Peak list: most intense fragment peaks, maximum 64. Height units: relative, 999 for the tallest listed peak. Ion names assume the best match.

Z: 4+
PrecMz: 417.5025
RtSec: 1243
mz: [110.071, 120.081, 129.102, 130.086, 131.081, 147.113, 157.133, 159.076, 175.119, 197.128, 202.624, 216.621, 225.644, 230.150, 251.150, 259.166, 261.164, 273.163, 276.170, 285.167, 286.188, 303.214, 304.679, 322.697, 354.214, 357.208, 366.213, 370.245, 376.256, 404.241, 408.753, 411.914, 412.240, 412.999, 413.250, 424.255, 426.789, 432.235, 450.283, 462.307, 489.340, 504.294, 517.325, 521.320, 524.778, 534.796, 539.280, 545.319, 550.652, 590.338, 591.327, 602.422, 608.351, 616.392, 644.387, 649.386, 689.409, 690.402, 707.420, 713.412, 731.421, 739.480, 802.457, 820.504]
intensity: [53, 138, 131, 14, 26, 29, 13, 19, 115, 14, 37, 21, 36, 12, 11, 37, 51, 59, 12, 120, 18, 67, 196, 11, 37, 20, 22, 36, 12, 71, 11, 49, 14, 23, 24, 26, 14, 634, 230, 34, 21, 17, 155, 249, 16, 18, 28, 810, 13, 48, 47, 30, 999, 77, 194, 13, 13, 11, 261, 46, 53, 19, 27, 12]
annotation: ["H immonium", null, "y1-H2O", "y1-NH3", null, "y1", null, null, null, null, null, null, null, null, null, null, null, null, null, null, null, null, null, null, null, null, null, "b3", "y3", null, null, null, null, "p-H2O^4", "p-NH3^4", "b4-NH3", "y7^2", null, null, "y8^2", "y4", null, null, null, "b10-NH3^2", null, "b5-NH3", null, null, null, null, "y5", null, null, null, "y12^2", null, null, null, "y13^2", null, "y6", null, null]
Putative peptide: QIKADSTALHLLTKK
Estimated confidence: fairly high
Molecular formula: C74H131N21O22 | Precursor mass error: +1.9 ppm | Matched intensity: 10% | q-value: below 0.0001 | Protein match: site-specific DNA-methyltransferase (adenine-specific) (Amuc_1915, B2UNL2) | Location: 743-757 | Taxon: Akkermansia muciniphila
Looks chimeric with: RQFLVSAFKR/3 at m/z 417.92, with y1 175.119, b2 285.167, y2 303.214, b3 432.235, y3 450.283, y4 521.320, b4 545.319, y5 608.351, b5 644.387, y6 707.420, b6 731.421, b7 802.457, y7 820.504

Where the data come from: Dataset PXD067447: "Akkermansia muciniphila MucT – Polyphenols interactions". Taxon: Akkermansia muciniphila ATCC BAA-835. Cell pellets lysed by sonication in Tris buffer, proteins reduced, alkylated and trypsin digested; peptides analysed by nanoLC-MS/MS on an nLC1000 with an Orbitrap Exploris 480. Sample conditions: strain: MucT (ATCC BAA-835); material: cells; medium: basal medium; treatment: vehicle control; time: 21 h. Protein digestion was performed with trypsin. Instrument used: Orbitrap Exploris 480. Fragmentation used: HCD.